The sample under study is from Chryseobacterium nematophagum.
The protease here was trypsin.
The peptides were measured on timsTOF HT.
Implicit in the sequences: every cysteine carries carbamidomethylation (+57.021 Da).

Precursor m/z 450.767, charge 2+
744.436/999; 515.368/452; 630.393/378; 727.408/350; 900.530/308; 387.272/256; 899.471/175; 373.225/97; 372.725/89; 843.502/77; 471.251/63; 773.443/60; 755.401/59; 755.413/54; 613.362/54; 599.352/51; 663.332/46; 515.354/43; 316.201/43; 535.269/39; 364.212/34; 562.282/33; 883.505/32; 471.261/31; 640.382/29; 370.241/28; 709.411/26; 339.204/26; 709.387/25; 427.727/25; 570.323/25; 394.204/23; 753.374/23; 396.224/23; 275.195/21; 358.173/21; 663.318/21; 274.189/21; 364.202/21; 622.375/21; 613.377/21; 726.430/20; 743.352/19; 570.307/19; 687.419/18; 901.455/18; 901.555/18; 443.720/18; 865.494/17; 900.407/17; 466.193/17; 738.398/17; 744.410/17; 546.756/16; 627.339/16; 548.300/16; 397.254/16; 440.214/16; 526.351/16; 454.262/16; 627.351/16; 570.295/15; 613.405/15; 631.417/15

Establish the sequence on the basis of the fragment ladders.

Neutral precursor mass: 899.519 Da, from m/z 450.767 at charge 2+.

y series | from C-terminus | start H2O + H+ (19.018):
y2 274.189: +255.171 = a mass that would fit R + V
y3 387.272: +113.083 = L/I
y4 515.368: +128.096 = K
y5 630.393: +115.025 = D
y6 744.436: +114.043 = N
y7 843.502: +99.066 = V
MH+ exceeds the last y ion by 57.02, corresponding to G

Combined: GVNDKL(255.171 Da). These steps give only the mass of each gap. L stands for leucine or isoleucine, which have the same mass.

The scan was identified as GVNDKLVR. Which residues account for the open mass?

255.171: VR, 255.170 by calculation
Peptide mass: 899.519 Da (calculated).

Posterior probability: 99%
Ions assigned: 274.189 -> y2; 358.173 -> int(NDK); 364.212 -> y6-NH3(2+); 370.241 -> y3-NH3; 372.725 -> y6(2+); 387.272 -> y3; 515.368 -> y4; 599.352 -> a6; 613.362 -> y5-NH3; 627.351 -> b6; 630.393 -> y5; 709.387 -> b7-NH3; 726.430 -> y6-H2O; 727.408 -> y6-NH3; 744.436 -> y6; 843.502 -> y7; 900.530 -> precursor